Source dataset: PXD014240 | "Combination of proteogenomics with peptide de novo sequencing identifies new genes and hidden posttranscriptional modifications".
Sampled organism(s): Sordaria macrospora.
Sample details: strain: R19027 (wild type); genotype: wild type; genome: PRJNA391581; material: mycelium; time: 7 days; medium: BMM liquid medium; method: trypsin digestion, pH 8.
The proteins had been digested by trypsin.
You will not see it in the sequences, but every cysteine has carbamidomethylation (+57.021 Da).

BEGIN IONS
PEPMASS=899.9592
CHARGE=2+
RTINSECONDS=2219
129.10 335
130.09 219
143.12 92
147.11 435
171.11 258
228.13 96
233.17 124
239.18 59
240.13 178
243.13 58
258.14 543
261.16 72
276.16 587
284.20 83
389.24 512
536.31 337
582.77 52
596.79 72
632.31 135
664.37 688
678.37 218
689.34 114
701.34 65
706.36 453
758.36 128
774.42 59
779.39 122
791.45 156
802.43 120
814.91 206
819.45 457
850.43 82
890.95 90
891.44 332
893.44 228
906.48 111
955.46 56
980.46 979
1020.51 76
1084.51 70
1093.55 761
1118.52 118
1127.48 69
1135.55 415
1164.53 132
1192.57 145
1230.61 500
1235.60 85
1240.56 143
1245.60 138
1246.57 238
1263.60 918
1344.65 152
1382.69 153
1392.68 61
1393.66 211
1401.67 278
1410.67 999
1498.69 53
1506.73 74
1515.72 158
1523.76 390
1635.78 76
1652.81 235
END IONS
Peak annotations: y1 +K = 147.11; y2 +E = 276.16; y3 +I = 389.24; y4 +F = 536.31; y6 +GA = 664.37; y7 +D = 779.39; y8 +N = 893.44; y9 +S = 980.46; y10 +L = 1093.55; y11 +H = 1230.61; y12 +N = 1344.65; y13 +G = 1401.67; y13^2+ = 701.34; y14 +N = 1515.72; y14^2+ = 758.36; y15^2+ +L = 814.91; y16^2+ +A = 850.43; b2 +VA = 171.11; b3 +L = 284.20; b7 = 706.36; b8 +L = 819.45; b9 +S = 906.48; b10 +N = 1020.51; b11 +D = 1135.55; b12 +G = 1192.57; b12^2+ = 596.79; b13 +A = 1263.60; b13^2+ = 632.31; b14 +F = 1410.67; b15 +I = 1523.76; b16 +E = 1652.81; y1-H2O = 129.10; y1-NH3 = 130.09; y2-H2O = 258.14; y14-NH3 = 1498.69; b7-NH3 = 689.34; b8-NH3 = 802.43; b11-NH3 = 1118.52; b13-H2O = 1245.60; b13-NH3 = 1246.57; b14-H2O = 1392.68; b14-NH3 = 1393.66; b15-NH3 = 1506.73; b16-NH3 = 1635.78; a2 = 143.12; a7 = 678.37; a8 = 791.45; a14 = 1382.69; prec-H2O^2+ = 890.95; prec-NH3^2+ = 891.44; internal LN = 228.13; internal FI-CO = 233.17; internal IE = 243.13; internal FI = 261.16
Leading candidate: VALNGNHLSNDGAFIEK
Confidence in the match: 0.99
Formula: C78H123N23O26 | Monoisotopic mass: 1797.9010 Da | Mass error: +1.6 ppm | Intensity explained: 94% | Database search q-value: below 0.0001 | Neutral mass: 1797.904 Da